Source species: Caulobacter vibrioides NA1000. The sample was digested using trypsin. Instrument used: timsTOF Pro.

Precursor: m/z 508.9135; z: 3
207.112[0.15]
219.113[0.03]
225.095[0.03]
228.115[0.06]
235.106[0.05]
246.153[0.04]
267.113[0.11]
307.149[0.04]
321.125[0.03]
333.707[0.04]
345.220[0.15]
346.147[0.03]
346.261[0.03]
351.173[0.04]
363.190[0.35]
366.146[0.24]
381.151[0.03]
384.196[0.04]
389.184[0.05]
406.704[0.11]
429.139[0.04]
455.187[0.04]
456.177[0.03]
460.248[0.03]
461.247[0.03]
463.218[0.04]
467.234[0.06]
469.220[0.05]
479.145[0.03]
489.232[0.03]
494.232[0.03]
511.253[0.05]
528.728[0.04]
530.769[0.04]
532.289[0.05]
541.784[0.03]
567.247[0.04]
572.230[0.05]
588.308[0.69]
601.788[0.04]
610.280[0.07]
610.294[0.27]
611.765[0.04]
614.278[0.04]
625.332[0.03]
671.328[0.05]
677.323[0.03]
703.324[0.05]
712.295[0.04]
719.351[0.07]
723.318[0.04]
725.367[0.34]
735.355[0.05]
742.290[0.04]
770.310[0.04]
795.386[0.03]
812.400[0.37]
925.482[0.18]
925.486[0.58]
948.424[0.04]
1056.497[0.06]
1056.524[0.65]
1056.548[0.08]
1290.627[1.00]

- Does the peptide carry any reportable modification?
  No, none to report.

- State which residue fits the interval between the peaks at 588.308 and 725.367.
  The distance between the peaks is 137.059, which fits the residue mass of histidine (H), 137.059.

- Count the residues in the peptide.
  Number of residues: 14.

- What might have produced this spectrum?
  AYAYMLSHGADGLR - near certain

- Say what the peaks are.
  a2+ = 207.112, b2+ = 235.106, y3+ = 345.220, y7++ = 363.190, internal AYM = 366.146, internal HGAD = 381.151, y8++ = 406.704, y4+ = 460.248, b8++ = 469.220, y6+ = 588.308, y11-NH3++ = 601.788, y11++ = 610.294, y7+ = 725.367, y8-NH3+ = 795.386, y8+ = 812.400, y9+ = 925.486, y10+ = 1056.524, y12+ = 1290.627

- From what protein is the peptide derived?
  Probable glycine dehydrogenase (decarboxylating) subunit 2 (gcvPB, Q9A354), residues 365 to 378.

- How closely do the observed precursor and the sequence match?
  The computed m/z is 508.9136; the error is therefore -0.3 ppm.

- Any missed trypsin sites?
  None were missed.

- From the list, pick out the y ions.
  y3, y4, y6, y7, y8, y9, y10, y11 and y12.